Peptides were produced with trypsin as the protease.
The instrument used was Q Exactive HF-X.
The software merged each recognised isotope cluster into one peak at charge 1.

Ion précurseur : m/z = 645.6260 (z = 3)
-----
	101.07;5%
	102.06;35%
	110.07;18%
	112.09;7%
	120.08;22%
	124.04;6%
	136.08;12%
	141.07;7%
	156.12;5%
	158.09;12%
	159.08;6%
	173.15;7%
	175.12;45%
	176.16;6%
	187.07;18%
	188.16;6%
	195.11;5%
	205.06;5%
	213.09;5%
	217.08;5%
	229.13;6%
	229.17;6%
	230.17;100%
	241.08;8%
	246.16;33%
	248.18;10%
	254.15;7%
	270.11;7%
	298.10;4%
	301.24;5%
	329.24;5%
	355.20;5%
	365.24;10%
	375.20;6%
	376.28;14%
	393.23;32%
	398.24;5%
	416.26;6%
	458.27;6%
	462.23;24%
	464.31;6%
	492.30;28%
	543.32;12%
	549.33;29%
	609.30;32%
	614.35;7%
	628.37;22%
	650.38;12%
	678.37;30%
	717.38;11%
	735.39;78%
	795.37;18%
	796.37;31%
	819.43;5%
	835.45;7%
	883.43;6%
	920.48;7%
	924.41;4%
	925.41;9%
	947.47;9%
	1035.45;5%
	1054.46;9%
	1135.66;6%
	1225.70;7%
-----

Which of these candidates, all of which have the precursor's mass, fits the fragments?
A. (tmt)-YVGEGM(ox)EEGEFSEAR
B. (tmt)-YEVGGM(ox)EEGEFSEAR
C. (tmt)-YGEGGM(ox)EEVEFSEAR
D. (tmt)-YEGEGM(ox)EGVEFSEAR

Option A.

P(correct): 0.99
Peak identities: 102.06 imm E; 112.09 imm R-NH3; 120.08 imm F; 136.08 imm Y; 158.09 y1-NH3; 159.08 GE-CO internal; 175.12 y1; 187.07 GE internal; 205.06 GM(ox) internal; 217.08 SE internal; 229.13 y2-NH3; 230.17 tag ion; 246.16 y2; 365.24 a1; 375.20 y3; 393.23 b1; 462.23 y4; 464.31 a2; 492.30 b2; 549.33 b3; 609.30 y5; 650.38 a4; 678.37 b4; 717.38 b5-H2O; 735.39 b5; 795.37 y7; 924.41 y8; 947.47 b7-CH4SO; 1035.45 y9-H2O